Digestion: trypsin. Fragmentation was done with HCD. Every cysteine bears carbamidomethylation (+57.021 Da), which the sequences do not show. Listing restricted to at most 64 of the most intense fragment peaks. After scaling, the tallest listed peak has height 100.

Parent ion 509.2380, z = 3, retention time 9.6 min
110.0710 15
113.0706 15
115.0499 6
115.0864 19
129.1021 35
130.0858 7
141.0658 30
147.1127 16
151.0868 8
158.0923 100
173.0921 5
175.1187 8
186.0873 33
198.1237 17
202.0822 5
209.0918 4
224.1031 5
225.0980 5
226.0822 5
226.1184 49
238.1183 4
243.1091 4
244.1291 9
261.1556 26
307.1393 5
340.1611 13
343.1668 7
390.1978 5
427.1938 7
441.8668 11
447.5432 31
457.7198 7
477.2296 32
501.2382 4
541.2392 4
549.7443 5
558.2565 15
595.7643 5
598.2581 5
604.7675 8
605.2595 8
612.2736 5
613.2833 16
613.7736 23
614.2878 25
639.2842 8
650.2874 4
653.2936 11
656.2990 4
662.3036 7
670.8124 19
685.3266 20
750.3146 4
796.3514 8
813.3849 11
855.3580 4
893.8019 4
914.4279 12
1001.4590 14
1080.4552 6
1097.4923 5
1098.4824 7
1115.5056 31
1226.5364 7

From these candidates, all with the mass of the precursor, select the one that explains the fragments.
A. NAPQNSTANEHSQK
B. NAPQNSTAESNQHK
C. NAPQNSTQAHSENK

NAPQNSTQAHSENK, option C. Matching b and y ions: 11 for A, 11 for B and 17 for C.

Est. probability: 99%
Fragment annotation: 158.09 (a2), 226.12 (internal-PQ), 129.10 (y1-H2O), 186.09 (b2), 477.23 (y4), 447.54 (y12³⁺), 1115.51 (y10), 261.16 (y2), 614.29 (y5), 613.77 (y11-NH3²⁺), 685.33 (y6), 670.81 (y12²⁺), 198.12 (internal-PQ-CO), 147.11 (y1), 613.28 (y11-H2O²⁺), 558.26 (y10²⁺), 110.07 (immonium H), 1001.46 (y9), 340.16 (internal-PQN), 914.43 (y8), 813.38 (y7), 244.13 (y2-NH3), 796.35 (y7-NH3), 343.17 (y6²⁺), 457.72 (y8²⁺), 1226.54 (y11-NH3), 130.09 (y1-NH3), 1098.48 (y10-NH3), 662.30 (y12-NH3²⁺), 427.19 (internal-PQNS), 225.10 (internal-HS), 612.27 (b6), 1097.49 (y10-H2O), 549.74 (y10-NH3²⁺), 202.08 (internal-NS), 390.20 (y3), 656.30 (internal-PQNSTQ), 501.24 (y9²⁺), 243.11 (internal-QN)